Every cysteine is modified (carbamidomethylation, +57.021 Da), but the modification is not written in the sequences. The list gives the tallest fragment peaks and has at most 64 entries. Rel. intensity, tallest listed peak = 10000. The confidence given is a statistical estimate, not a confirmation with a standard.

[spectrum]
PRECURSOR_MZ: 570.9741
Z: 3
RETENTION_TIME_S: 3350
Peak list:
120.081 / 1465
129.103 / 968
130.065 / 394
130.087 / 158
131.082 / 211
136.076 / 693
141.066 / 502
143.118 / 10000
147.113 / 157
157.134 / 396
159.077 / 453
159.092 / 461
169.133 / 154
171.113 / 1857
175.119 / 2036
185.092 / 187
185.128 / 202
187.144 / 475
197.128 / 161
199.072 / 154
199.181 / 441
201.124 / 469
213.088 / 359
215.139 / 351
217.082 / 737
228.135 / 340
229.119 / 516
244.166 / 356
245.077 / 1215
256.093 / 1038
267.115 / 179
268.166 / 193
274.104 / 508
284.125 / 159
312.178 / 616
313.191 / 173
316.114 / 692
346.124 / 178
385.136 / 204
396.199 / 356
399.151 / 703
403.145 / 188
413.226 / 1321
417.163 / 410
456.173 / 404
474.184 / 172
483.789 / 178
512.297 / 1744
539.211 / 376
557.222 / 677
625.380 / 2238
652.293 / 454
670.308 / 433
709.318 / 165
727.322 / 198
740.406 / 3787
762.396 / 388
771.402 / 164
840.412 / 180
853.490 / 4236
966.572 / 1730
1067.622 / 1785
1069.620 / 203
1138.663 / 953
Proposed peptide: GIGTDEATIIDIVTHR
How sure: very high, 99%
Mods: none
Cleavages seen: 12 of 15
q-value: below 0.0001
Residues whose order the peaks leave open: G1-I2, T4-E6
Interpreted peaks:
* 143.118 = a2
* 853.490 = y7
* 740.406 = y6
* 625.380 = y5
* 175.119 = y1
* 171.113 = b2
* 1067.622 = y9
* 512.297 = y4
* 966.572 = y8
* 413.226 = y3
* 245.077 = DE internal
* 256.093 = GTD-H2O internal
* 1138.663 = y10
* 217.082 = TD internal
* 316.114 = DEA internal
* 312.178 = y2
* 229.119 = ID internal
* 274.104 = GTD internal
* 141.066 = GT-H2O internal
* 187.144 = TI-CO internal
* 201.124 = VT internal
* 159.077 = GT internal
* 417.163 = TDEA internal
* 762.396 = y14-NH3 2+
* 396.199 = y3-NH3
* 215.139 = TI internal
* 228.135 = b3
* 131.082 = GT-CO internal
* 727.322 = b8-H2O
* 403.145 = GTDE internal
* 840.412 = b9-H2O
* 346.124 = TDE internal
* 483.789 = y8 2+
* 313.191 = y5 2+
* 197.128 = TI-H2O internal
* 199.072 = TD-H2O internal

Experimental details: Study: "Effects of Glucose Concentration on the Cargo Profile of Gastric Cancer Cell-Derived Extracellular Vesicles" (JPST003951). Source species: Mus musculus. Proteins were cut into peptides with trypsin. Acquisition instrument: Q Exactive.